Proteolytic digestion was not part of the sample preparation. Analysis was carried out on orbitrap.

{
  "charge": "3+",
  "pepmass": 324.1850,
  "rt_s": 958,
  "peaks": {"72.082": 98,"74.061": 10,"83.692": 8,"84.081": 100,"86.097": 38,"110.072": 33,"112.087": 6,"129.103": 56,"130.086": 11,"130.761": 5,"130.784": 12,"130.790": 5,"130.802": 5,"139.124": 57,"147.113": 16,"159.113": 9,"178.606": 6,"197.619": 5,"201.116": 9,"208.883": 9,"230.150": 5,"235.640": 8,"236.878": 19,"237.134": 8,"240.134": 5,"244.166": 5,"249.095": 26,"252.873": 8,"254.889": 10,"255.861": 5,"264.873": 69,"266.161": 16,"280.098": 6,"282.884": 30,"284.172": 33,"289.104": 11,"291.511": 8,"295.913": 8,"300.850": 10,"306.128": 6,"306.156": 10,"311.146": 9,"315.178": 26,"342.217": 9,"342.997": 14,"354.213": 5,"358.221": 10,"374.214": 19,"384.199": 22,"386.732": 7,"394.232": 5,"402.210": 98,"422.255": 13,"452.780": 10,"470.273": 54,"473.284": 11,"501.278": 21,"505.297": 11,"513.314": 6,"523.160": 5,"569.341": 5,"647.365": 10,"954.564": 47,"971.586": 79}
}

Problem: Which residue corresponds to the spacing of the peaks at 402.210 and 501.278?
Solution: Spacing 99.068 -> valine (V), residue mass 99.068.

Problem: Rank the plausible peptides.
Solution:
* RTGSVSVHK [confident]

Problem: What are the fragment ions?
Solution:
72.082	Imm-V
74.061	y(1)++
84.081	Imm-K-NH3
110.072	Imm-H
112.087	Imm-R-NH3
129.103	y(1)-H2O
130.086	y(1)-NH3
147.113	y(1)
235.640	y(4)++
266.161	y(2)-H2O
284.172	y(2)
315.178	b(3)
374.214	a(4)
384.199	b(4)-H2O
402.210	b(4)
470.273	y(4)
473.284	a(5)
501.278	b(5)
569.341	y(5)

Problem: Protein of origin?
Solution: Serine/threonine-protein phosphatase 2A regulatory subunit B'' subunit beta (PPP2R3B, Q9Y5P8), residues 190 to 198.

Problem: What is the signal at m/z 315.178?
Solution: The signal at m/z 315.178 corresponds to b(3), namely the first 3 residues (RTG), charge 1+.

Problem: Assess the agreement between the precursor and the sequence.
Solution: We calculate m/z 324.1858, so the error is -2.5 ppm.

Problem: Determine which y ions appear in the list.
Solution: y1, y2, y4 and y5.